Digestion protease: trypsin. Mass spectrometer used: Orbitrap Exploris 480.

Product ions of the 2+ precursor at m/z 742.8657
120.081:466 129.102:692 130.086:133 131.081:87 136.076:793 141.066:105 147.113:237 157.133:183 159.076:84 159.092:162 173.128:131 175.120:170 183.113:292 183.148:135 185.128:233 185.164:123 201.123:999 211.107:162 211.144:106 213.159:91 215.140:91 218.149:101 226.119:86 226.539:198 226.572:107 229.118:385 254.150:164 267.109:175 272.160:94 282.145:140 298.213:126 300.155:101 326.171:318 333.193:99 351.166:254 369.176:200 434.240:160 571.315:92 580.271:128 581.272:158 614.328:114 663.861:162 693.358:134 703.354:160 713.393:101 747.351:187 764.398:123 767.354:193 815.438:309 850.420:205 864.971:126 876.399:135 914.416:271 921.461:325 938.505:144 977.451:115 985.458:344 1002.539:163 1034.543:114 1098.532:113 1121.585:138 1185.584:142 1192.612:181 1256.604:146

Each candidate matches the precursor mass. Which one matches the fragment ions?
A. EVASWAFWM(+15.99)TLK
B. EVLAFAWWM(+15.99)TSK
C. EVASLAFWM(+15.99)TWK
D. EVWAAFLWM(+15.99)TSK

Chosen: C (EVASLAFWM(+15.99)TWK). Matched ions (b and y): 7 for A, 3 for B, 13 for C and 3 for D.

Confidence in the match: 98%
Peak annotations: 120.081 is F immonium | 129.102 is y1-H2O | 130.086 is y1-NH3 | 147.113 is y1 | 159.092 is W immonium | 201.123 is a2 | 211.107 is b2-H2O | 229.118 is b2 | 272.160 is a3 | 282.145 is b3-H2O | 300.155 is b3 | 333.193 is y2 | 369.176 is b4-H2O | 434.240 is y3 | 571.315 is b6 | 581.272 is y4 | 703.354 is y5-CH4SO | 767.354 is y5 | 850.420 is y6-CH4SO | 914.416 is y6 | 921.461 is y7-CH4SO | 985.458 is y7 | 1034.543 is y8-CH4SO | 1098.532 is y8 | 1185.584 is y9 | 1192.612 is y10-CH4SO | 1256.604 is y10